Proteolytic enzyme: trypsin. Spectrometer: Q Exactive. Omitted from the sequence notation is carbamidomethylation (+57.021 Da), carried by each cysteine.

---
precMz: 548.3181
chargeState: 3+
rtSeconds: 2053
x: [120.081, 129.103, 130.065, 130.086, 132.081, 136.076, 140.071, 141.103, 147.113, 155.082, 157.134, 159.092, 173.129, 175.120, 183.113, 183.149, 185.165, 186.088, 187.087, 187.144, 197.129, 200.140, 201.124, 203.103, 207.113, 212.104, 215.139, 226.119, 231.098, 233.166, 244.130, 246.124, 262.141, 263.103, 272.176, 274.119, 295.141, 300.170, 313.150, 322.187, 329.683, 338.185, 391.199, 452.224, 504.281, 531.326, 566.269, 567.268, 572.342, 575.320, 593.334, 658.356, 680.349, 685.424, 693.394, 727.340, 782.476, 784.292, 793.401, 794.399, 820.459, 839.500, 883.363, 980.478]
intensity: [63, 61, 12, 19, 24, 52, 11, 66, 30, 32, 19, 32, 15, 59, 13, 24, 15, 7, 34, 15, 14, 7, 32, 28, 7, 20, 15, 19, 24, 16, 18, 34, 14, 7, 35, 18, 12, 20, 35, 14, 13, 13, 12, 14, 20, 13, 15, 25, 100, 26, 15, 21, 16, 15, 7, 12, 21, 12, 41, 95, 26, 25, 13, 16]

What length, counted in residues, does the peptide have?
It contains 15 residues.

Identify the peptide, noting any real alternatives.
KDFIATQGPLPNTLK (confidence 90%)

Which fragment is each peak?
m/z 572.342: y5
m/z 120.081: imm. F
m/z 129.103: y1-H2O
m/z 313.150: int. PNT
m/z 147.113: y1
m/z 575.320: b5
m/z 839.500: y8
m/z 782.476: y7
m/z 658.356: b6-H2O
m/z 504.281: b4
m/z 130.086: y1-NH3
m/z 226.119: b2-H2O
m/z 244.130: b2
m/z 685.424: y6
m/z 329.683: b6-H2O 2+
m/z 295.141: int. PNT-H2O
m/z 391.199: b3

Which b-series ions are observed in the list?
b2, b3, b4 and b5.